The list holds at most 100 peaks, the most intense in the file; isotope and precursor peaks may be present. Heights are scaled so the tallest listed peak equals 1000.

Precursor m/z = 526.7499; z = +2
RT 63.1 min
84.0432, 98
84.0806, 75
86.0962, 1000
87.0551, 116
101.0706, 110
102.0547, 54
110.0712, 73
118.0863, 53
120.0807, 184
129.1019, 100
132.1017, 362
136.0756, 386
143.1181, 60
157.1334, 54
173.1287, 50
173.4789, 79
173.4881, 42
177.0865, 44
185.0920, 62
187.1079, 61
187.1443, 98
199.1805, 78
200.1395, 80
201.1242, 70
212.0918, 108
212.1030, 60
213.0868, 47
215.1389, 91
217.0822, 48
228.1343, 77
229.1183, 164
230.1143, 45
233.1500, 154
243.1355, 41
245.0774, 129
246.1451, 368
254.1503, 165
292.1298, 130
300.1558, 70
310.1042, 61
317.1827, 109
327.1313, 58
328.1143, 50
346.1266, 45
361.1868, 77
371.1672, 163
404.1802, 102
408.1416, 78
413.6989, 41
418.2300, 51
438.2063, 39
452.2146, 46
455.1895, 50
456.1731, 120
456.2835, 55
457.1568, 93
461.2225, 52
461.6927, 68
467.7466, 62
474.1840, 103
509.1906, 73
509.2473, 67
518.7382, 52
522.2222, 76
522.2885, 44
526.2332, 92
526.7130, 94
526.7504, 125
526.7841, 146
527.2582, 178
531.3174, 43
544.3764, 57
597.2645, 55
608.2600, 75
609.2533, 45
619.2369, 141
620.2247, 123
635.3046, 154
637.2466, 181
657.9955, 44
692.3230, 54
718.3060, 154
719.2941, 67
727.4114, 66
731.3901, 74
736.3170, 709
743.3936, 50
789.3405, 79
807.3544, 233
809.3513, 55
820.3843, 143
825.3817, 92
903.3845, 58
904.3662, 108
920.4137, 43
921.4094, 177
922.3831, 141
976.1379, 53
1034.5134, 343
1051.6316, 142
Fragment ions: 84.04 (Imm-E-H2O); 86.10 (Imm-L/I); 87.06 (Imm-N); 101.07 (a1); 102.05 (Imm-E); 132.10 (y1); 136.08 (Imm-Y); 212.10 (b2-H2O); 213.09 (b2-NH3); 217.08 (internal TD); 228.13 (y2-H2O); 229.12 (y2-NH3); 230.11 (b2); 245.08 (internal DE); 246.15 (y2); 300.16 (y3-NH3); 317.18 (y3); 327.13 (b3-H2O); 328.11 (b3-NH3); 346.13 (internal TDE); 408.14 (internal DEY); 456.17 (b4-H2O); 457.16 (b4-NH3); 474.18 (b4); 509.19 (internal TDEY); 526.75 (precursor^2+); 609.25 (a5); 619.24 (b5-H2O); 620.22 (b5-NH3); 637.25 (b5); 718.31 (b6-H2O); 719.29 (b6-NH3); 736.32 (b6); 789.34 (b7-H2O); 807.35 (b7); 903.38 (b8-H2O); 904.37 (b8-NH3)
Suggested sequence: QTDEYVANL 0.99
Modified residues: none
Molecular formula: C45H69N11O18
Theoretical neutral mass: 1051.4822 Da
Error: +2.9 ppm
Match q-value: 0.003

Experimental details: Sample from Homo sapiens. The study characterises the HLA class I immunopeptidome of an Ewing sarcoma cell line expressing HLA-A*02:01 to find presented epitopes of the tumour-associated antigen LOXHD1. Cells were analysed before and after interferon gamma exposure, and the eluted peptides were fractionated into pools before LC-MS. Recorded for this sample: run type: fraction series; strain: SK-N-MC expressing HLA-A*02:01; material: cells; health: Ewing sarcoma; treatment: untreated; extract: HLA class I peptides (bb7.2 immunoprecipitation); fraction: 7. Protease digestion: not performed. The instrument in this experiment was Orbitrap Fusion.